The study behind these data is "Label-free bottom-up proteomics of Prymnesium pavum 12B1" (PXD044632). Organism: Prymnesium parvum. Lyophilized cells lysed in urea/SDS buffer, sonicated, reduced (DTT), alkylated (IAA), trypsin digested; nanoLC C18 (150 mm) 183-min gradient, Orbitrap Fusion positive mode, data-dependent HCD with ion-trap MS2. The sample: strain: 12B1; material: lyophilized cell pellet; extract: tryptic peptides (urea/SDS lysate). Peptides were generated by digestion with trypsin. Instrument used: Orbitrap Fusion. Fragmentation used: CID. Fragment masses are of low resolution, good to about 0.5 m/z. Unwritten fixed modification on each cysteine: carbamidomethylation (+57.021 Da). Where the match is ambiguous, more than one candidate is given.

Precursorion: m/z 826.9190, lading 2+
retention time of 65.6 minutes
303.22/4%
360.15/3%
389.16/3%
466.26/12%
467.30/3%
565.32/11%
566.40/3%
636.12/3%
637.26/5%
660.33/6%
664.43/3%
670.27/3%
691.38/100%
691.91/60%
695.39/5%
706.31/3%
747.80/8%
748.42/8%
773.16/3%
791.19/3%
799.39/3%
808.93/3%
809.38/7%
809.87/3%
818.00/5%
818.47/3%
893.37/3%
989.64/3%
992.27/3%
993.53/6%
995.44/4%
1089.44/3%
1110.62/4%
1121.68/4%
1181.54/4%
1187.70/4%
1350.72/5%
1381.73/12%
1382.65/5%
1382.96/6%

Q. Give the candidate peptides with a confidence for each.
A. SAIPYQSNQVVYGAR, high

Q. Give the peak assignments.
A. {"303.22": "y3", "466.26": "y4", "467.30": "y4+i", "565.32": "y5", "566.40": "y5+i", "660.33": "b6", "664.43": "y6", "691.38": "y12^2", "818.00": "parent-18^2", "989.64": "b9", "993.53": "y9", "1121.68": "y10", "1187.70": "b11", "1350.72": "b12", "1381.73": "y12", "1382.65": "y12+i"}

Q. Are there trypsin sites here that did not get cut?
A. Missed cleavages: none.

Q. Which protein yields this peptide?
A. Enhancer of polycomb-like protein (AB1Y20_014207, A0AB34IF31), residues 110 to 124.

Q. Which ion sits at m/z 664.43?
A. The peak at m/z 664.43 belongs to y6, i.e. the last 6 residues (VVYGAR), charge 1+.

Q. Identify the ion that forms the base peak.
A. The annotation at m/z 691.38 is y12^2, which stands for the last 12 residues (PYQSNQVVYGAR), charge 2+.